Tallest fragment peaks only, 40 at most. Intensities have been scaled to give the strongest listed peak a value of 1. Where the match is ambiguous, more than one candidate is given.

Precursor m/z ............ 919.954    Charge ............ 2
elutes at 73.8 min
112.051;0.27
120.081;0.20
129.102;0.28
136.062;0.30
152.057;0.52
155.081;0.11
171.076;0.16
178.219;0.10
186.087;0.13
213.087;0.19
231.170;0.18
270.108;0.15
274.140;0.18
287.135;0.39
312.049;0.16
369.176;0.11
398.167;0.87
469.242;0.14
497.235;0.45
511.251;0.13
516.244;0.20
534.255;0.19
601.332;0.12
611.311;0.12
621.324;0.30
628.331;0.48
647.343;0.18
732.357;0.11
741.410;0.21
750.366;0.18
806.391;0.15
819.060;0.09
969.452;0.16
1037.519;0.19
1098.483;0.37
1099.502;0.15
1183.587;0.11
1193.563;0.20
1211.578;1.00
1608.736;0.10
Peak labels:
ion	m/z
y2	231.17
int(PDG)	270.11
int(PDGQ)	398.17
int(PDGQV)	497.24
y6	628.33
y7	741.41
b8	806.39
b9	969.45
b10	1098.48
a11	1183.59
b11-H2O	1193.56
b11	1211.58
b15	1608.74
Putative peptide: SSSSLEKSYELPDGQVI 90%
Modifications: none; Share of listed intensity explained: 46%; Neutral mass: 1837.893 Da

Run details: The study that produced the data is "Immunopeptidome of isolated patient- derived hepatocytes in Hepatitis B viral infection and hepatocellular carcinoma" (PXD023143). Biological source: Homo sapiens. Experimental condition: extract: HLA-I bound peptides (immunoprecipitation). No protease was used to prepare these peptides. Spectra from Orbitrap Fusion Lumos, fragmentation method HCD.